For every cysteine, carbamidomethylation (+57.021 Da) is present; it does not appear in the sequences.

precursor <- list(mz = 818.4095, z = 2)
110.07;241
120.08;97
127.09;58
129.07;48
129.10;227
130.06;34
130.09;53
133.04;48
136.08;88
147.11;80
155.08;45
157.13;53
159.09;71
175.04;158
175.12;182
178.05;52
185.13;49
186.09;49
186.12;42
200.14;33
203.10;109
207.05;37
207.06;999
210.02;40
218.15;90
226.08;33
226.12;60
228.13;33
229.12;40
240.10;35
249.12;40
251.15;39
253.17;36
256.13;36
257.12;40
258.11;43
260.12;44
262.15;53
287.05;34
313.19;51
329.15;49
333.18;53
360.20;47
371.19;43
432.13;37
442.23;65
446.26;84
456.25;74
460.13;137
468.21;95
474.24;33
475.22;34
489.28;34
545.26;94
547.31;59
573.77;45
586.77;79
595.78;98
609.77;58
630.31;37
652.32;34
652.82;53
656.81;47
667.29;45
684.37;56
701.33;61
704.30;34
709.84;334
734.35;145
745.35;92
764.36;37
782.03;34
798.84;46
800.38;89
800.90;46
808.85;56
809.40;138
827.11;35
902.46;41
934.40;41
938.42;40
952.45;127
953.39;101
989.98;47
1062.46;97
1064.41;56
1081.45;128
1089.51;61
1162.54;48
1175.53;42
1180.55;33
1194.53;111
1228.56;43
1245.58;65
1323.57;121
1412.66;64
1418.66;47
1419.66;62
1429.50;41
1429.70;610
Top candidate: LRADYDFAHTLDAK
Certainty: confident, 99%
Close rivals: nothing close
PTMs: none | Elemental formula: C73H110N20O23 | Mass error: -0.5 ppm | Bond coverage: 8 of 13
Identified fragments:
imm. H: 110.07
imm. F: 120.08
y1-H2O: 129.10
y1-NH3: 130.09
imm. Y: 136.08
y1: 147.11
y2-H2O: 200.14
y2: 218.15
b2-NH3: 253.17
y3: 333.18
y4: 446.26
b4: 456.25
b9(2+): 545.26
y5: 547.31
b10-H2O(2+): 586.77
b10(2+): 595.78
b11(2+): 652.32
b11(2+) iso1: 652.82
y6: 684.37
b12(2+): 709.84
b6: 734.35
b13(2+): 745.35
p-H2O(2+): 809.40
y8: 902.46
b8: 952.45
b9: 1089.51
y10-H2O: 1162.54
y10: 1180.55
b12: 1418.66
b12 iso1: 1419.66

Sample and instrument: The sample: organism: Brassica napus; material: rapeseed protein isolate; extract: alkaline extraction, acid precipitation, soluble at pH 7.2, ultrafiltration 3 kDa. The peptides come from proteins digested with trypsin. Note that the data were acquired on Orbitrap Exploris 480 with HCD fragmentation.